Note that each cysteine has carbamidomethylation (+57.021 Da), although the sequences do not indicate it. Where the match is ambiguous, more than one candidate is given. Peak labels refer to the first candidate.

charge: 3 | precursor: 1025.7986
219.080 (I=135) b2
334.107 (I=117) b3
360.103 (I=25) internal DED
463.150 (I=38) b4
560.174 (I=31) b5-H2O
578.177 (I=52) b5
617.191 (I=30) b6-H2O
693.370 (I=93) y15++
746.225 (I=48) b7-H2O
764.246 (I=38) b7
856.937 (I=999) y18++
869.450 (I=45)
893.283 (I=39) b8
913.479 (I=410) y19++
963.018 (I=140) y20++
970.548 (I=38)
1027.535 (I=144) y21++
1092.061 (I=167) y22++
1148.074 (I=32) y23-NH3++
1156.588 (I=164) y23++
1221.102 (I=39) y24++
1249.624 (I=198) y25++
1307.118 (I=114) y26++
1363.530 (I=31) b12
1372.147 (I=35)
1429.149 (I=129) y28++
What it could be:
1. AM[Oxidation]DEDGEEEEVLPTETRPAANTAGAAGTAR (90%)
PTMs: oxidation on M2
Molecular formula: C123H199N37O53S
Theoretical neutral mass: 3074.3735 Da
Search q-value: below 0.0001
Source protein: RNA polymerase sigma factor RpoD (rpoD, A1B9E4)
Location: 188-217
Neutral mass: 3074.374 Da

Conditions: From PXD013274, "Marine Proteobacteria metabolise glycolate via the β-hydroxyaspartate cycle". Sampled organism(s): Paracoccus denitrificans PD1222. Conditions of this sample: strain: PD1222; material: cells; time: mid-exponential phase; extract: SDS lysate, tryptic peptides (SP3). The protein sample was treated with trypsin for digestion. Mass spectrometer: Q Exactive.